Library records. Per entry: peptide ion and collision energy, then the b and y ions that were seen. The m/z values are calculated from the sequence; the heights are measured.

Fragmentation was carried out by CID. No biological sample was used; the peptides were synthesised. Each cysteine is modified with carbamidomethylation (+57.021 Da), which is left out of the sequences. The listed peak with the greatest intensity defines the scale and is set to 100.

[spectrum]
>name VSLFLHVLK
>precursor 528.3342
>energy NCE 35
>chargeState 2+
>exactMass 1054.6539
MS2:
187.108=11 [b2+]
260.197=11 [y2+]
300.192=7 [b3+]
359.265=14 [y3+]
378.742=6 [y6++]
435.284=100 [y7++]
447.260=7 [b4+]
478.800=83 [y8++]
496.324=45 [y4+]
560.344=5 [b5+]
609.408=55 [y5+]
697.403=12 [b6+]
756.477=90 [y6+]
796.472=20 [b7+]
869.561=52 [y7+]
909.556=33 [b8+]
956.593=19 [y8+]

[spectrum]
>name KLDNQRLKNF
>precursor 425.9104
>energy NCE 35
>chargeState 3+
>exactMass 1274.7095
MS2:
166.086=9 [y1+]
280.129=9 [y2+]
357.213=6 [b3+]
378.212=4 [b6++]
403.238=4 [y6++]
408.224=15 [y3+]
434.754=4 [b7++]
460.259=34 [y7++]
498.801=17 [b8++]
517.773=32 [y8++]
521.308=4 [y4+]
574.315=100 [y9++]
755.416=2 [b6+]
868.500=4 [b7+]

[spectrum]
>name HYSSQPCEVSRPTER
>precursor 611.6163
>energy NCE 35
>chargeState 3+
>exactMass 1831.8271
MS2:
301.130=21 [b2+]
302.130=3 [b5++]
388.162=1 [b3+]
422.735=4 [y7++]
502.262=2 [y4+]
567.272=2 [y9++]
588.243=2 [b10++]
603.252=11 [b5+]
679.828=1 [y11++]
723.344=13 [y12++]
766.860=100 [y13++]
829.865=3 [b14++]
848.391=60 [y14++]